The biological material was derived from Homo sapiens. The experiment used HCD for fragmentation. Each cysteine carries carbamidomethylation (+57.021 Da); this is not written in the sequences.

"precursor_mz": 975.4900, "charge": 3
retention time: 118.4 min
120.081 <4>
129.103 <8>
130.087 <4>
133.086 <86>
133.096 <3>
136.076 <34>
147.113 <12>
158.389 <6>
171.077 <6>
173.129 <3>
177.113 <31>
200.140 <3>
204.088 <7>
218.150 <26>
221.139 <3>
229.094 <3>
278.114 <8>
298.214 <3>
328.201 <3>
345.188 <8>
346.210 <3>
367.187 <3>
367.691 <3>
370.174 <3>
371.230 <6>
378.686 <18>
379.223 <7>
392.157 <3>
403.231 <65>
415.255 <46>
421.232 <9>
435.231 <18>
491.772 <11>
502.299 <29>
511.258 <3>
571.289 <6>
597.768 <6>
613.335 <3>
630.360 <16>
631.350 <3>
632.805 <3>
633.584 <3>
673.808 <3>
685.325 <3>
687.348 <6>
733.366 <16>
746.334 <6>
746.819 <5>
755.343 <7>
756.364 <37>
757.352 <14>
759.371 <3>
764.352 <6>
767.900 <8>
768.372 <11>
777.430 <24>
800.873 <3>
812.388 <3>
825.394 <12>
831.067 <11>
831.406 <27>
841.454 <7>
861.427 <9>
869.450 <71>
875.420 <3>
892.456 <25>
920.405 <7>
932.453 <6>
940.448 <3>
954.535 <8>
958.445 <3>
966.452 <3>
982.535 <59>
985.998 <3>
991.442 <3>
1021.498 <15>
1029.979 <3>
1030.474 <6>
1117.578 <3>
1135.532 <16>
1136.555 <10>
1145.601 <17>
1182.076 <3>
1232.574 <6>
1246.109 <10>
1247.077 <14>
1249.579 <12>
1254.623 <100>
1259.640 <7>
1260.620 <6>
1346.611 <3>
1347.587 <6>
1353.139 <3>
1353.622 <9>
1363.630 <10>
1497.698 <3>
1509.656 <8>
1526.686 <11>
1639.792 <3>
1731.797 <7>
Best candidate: FIRTSRPENAIIYNNNEDFQVGQAK [90%]
Modifications: none | Formula: C128H198N38O41 | Monoisotopic mass: 2923.4577 Da | Precursor error: -3.2 ppm | Share of listed intensity explained: 40% | Backbone bonds with an ion: 15 of 24 | Source protein: Transketolase (TKT, P29401) | Residues: 469-493 | Precursor neutral mass: 2923.448 Da
Peak assignments:
| m/z | ion |
|---|---|
| 1254.62 | y_22^2 |
| 403.23 | y_4 |
| 136.08 | Imm-Y |
| 502.30 | y_5 |
| 218.15 | y_2 |
| 892.46 | y_8 |
| 777.43 | y_7 |
| 630.36 | y_6 |
| 1135.53 | y_10 |
| 1021.50 | y_9 |
| 1249.58 | y_11 |
| 147.11 | y_1 |
| 1526.69 | y_13 |
| 1246.11 | y_22-NH3^2 |
| 1363.63 | y_12 |
| 421.23 | b_7-NH3^2 |
| 345.19 | internal RTS |
| 1509.66 | y_13-NH3 |
| 129.10 | y_1-H2O |
| 755.34 | y_13-NH3^2 |
| 1232.57 | y_11-NH3 |
| 120.08 | Imm-F |
| 130.09 | y_1-NH3 |
| 1346.61 | y_12-NH3 |
| 346.21 | y_3 |
| 298.21 | internal AII |
| 673.81 | y_12-NH3^2 |
| 875.42 | y_8-NH3 |
| 511.26 | y_9^2 |
| 613.34 | y_6-NH3 |
| 200.14 | y_2-H2O |
| 1639.79 | y_14 |
| 392.16 | internal YNN |
| 328.20 | y_3-H2O |